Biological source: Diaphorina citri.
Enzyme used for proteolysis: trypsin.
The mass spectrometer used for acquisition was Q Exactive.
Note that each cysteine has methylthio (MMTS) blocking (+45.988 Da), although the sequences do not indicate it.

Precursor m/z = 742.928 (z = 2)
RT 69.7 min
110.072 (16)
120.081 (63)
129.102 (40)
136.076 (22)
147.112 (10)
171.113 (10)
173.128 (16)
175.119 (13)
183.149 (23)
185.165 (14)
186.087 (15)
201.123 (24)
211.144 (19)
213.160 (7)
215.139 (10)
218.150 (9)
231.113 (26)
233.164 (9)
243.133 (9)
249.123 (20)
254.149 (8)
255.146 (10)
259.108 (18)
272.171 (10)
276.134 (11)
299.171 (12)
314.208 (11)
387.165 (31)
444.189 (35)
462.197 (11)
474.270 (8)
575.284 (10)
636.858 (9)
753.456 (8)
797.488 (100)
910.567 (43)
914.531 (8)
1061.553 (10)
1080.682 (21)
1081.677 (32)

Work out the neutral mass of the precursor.
Take the m/z, subtract 1.00728, multiply what remains by 2, and you get 1483.841 Da.

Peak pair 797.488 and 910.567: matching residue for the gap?
The difference is 113.079, which corresponds to leucine or isoleucine (L/I), residue mass 113.084.

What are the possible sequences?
{"EFQGIIPLLTTPR": 0.99}

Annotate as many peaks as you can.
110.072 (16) ?
120.081 (63) imm F
129.102 (40) ?
136.076 (22) ?
147.112 (10) ?
171.113 (10) int GI
173.128 (16) ?
175.119 (13) y1
183.149 (23) int IP-CO
185.165 (14) ?
186.087 (15) int QG
201.123 (24) ?
211.144 (19) int IP
213.160 (7) ?
215.139 (10) int LT
218.150 (9) ?
231.113 (26) ?
233.164 (9) ?
243.133 (9) ?
249.123 (20) a2
254.149 (8) ?
255.146 (10) y2-NH3
259.108 (18) b2-H2O
272.171 (10) y2
276.134 (11) int FQ
299.171 (12) int QGI
314.208 (11) ?
387.165 (31) b3-H2O
444.189 (35) b4-H2O
462.197 (11) b4
474.270 (8) y4
575.284 (10) b5
636.858 (9) ?
753.456 (8) ?
797.488 (100) y7
910.567 (43) y8
914.531 (8) ?
1061.553 (10) ?
1080.682 (21) y10
1081.677 (32) ?

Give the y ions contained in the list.
y1, y2, y4, y7, y8 and y10.